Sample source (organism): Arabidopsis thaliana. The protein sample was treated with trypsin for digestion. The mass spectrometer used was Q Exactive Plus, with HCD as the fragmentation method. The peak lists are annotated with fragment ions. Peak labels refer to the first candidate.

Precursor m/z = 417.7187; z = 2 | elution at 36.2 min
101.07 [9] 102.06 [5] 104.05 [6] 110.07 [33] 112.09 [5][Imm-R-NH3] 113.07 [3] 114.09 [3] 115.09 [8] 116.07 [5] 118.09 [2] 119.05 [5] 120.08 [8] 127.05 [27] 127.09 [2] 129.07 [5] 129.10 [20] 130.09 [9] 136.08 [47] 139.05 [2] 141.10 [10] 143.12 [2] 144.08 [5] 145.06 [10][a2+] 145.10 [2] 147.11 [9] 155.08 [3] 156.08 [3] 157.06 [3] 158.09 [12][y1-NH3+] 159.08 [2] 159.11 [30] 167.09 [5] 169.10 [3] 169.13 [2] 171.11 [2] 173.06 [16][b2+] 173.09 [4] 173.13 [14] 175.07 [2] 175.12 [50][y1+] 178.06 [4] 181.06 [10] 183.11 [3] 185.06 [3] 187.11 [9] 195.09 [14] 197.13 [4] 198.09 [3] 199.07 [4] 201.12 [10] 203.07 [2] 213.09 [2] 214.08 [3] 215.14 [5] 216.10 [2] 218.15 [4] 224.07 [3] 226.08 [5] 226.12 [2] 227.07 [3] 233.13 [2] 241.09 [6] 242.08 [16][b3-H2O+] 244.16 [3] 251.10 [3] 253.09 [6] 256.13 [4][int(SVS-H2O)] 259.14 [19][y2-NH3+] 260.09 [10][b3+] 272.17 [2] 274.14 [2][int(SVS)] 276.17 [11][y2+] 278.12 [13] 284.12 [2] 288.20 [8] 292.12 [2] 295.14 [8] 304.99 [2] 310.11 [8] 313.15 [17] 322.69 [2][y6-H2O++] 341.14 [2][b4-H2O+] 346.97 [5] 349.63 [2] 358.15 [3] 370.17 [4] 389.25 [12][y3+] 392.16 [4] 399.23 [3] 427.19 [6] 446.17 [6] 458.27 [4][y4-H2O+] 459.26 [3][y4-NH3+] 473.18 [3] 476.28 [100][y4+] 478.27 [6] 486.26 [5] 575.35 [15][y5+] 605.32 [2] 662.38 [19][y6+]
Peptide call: GDSVSITR
Estimated probability: 99%
Could also be: none in contention
Mods: none
Matched intensity: 37%
Cleavages seen: 6 of 7
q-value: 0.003
Observed mass: 833.423 Da
Specificity: one end was not made by the enzyme
Order not fixed by the main ion series: G1-D2